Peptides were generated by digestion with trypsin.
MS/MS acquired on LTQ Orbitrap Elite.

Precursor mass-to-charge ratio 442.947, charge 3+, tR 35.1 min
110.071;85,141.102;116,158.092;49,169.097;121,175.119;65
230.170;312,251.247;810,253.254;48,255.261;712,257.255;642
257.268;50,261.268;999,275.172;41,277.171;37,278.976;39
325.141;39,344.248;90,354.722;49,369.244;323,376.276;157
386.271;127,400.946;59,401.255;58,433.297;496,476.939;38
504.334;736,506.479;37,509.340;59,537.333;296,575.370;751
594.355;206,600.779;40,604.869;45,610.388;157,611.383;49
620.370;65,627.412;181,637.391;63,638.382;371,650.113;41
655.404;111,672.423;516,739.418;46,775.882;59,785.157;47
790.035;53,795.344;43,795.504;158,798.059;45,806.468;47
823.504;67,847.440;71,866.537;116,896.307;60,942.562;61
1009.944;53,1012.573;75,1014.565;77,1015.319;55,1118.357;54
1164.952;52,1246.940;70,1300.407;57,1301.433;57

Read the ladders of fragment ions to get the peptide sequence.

The neutral mass is 1325.819 Da for the 3+ precursor at m/z 442.947.

y ladder (C-terminus first), start = water + proton (19.018):
y1 376.276: +357.258 = K(+229.16)
y2 433.297: +57.021 = G
y3 504.334: +71.037 = A
y4 575.370: +71.036 = A
y5 672.423: +97.053 = P
Going from the last y ion to the whole peptide (MH+): 654.40 = a gap (residues unknown)

The b-ion series, read from the N-terminus, with a start of 1.007 (one proton):
b1 386.271: +385.264 = R with the terminal +229.16
b(n) 655.404: +269.133 = a gap (residues unknown)
b(n) 823.504: +168.100 = a mass that would fit A + P
MH+ minus water minus the last b ion: 485.31 = a mass that would fit K(+229.16) + Q

Sequence with mass gaps: (+229.16)-R<gap 269.133>PAAGK(+229.16).

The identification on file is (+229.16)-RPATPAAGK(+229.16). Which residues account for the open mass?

PAT weighs 269.138, for the gap of 269.133.
Its calculated mass is 1325.819 Da, and the precursor gives 1325.819.

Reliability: near certain
Marked peaks: {"230.170": "cleaved tag", "376.276": "y1", "386.271": "b1", "433.297": "y2", "504.334": "y3", "537.333": "b3-NH3", "575.370": "y4", "627.412": "a4", "638.382": "b4-NH3", "655.404": "b4", "672.423": "y5", "795.504": "a6", "806.468": "b6-NH3", "823.504": "b6"}